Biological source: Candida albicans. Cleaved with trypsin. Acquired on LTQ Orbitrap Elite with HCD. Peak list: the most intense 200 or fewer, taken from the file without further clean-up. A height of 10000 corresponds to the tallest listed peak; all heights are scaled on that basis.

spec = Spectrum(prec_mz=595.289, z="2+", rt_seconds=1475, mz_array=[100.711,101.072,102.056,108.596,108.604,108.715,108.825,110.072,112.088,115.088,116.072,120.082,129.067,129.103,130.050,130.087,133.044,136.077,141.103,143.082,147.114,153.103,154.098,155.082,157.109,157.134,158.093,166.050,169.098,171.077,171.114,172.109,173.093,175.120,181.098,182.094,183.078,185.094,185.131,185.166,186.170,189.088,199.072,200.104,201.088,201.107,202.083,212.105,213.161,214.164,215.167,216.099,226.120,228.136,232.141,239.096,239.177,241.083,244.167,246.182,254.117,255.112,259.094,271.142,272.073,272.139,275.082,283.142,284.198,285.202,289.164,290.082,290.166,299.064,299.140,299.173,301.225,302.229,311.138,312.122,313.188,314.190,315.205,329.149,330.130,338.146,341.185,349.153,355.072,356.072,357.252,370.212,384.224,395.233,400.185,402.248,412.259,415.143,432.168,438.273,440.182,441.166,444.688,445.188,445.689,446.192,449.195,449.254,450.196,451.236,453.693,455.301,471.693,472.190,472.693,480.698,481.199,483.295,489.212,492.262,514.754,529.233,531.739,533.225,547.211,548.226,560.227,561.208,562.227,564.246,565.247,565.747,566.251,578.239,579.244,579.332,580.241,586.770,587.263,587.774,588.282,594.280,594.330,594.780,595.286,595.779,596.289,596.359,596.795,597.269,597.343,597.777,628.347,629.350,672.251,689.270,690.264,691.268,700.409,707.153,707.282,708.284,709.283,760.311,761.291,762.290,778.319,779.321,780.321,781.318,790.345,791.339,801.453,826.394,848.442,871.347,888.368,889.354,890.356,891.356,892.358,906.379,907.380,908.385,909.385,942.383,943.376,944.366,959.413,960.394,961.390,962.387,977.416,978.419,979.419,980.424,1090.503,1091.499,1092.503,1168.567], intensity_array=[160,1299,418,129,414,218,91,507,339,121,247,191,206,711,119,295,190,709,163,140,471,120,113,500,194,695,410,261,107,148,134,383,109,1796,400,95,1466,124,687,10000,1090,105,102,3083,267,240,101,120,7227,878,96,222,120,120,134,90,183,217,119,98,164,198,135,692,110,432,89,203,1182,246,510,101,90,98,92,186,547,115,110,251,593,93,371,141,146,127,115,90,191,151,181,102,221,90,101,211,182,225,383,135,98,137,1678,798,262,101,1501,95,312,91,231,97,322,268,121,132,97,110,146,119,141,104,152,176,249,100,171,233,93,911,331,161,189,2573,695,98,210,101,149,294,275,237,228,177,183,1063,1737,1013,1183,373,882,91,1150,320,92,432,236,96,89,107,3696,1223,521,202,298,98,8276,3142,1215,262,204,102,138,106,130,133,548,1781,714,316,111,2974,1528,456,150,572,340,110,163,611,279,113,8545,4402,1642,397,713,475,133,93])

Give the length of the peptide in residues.
Peptide length = 10 residues.

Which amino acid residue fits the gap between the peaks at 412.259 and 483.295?
Measured gap 71.036 versus residue mass 71.037: a match to alanine (A).

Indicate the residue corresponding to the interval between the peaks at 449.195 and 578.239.
The step is 129.044; glutamate (E) has residue mass 129.043 and matches it.

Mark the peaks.
101.072  imm Q
102.056  imm E
112.088  imm R-NH3
133.044  imm C(cam)
157.109  y(1)-H2O+
157.134  LA-CO internal
158.093  y(1)-NH3+
172.109  AQ-CO internal
173.093  AE-CO internal
175.120  y(1)+
183.078  AE-H2O internal
185.131  LA internal
185.166  a(2)+
186.170  a(2)+ isotope
200.104  AQ internal
201.088  AE internal
201.107  AQ internal isotope
213.161  b(2)+
214.164  b(2)+ isotope
215.167  b(2)+ 2nd isotope
241.083  EE-H2O internal
259.094  EE internal
271.142  AQA internal
272.073  EC[Carbamidomethyl]-H2O internal
272.139  y(2)-NH3+
275.082  C[Carbamidomethyl]N internal
284.198  b(3)+
285.202  b(3)+ isotope
289.164  y(2)+
290.082  EC[Carbamidomethyl] internal
290.166  y(2)+ isotope
311.138  QAE-H2O internal
312.122  AEE-H2O internal
313.188  LAQ internal
314.190  LAQ internal isotope
329.149  QAE internal
330.130  AEE internal
384.224  LAQA internal
395.233  b(4)-NH3+
400.185  AQAE internal
412.259  b(4)+
432.168  y(3)-NH3+
444.688  y(7)-H2O++
445.188  y(7)-H2O++ isotope
445.689  y(7)-H2O++ 2nd isotope
446.192  y(7)-H2O++ 3rd isotope
449.195  y(3)+
450.196  y(3)+ isotope
453.693  y(7)++
455.301  a(5)+
480.698  y(8)-NH3++
481.199  y(8)-NH3++ isotope
483.295  b(5)+
489.212  y(8)++
560.227  y(4)-H2O+
561.208  y(4)-NH3+
578.239  y(4)+
579.244  y(4)+ isotope
580.241  y(4)+ 2nd isotope
586.770  precursor-NH3++
595.286  precursor++
689.270  y(5)-H2O+
707.282  y(5)+
708.284  y(5)+ isotope
709.283  y(5)+ 2nd isotope
760.311  y(6)-H2O+
761.291  y(6)-NH3+
762.290  y(6)-NH3+ isotope
778.319  y(6)+
779.321  y(6)+ isotope
780.321  y(6)+ 2nd isotope
781.318  y(6)+ 3rd isotope
888.368  y(7)-H2O+
889.354  y(7)-NH3+
890.356  y(7)-NH3+ isotope
891.356  y(7)-NH3+ 2nd isotope
892.358  y(7)-NH3+ 3rd isotope
906.379  y(7)+
907.380  y(7)+ isotope
908.385  y(7)+ 2nd isotope
909.385  y(7)+ 3rd isotope
959.413  y(8)-H2O+
960.394  y(8)-NH3+
961.390  y(8)-NH3+ isotope
962.387  y(8)-NH3+ 2nd isotope
977.416  y(8)+
978.419  y(8)+ isotope
979.419  y(8)+ 2nd isotope
980.424  y(8)+ 3rd isotope
1090.503  y(9)+
1091.499  y(9)+ isotope
1092.503  y(9)+ 2nd isotope

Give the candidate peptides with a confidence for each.
VLAQAEEC[Carbamidomethyl]NR (confidence 99%)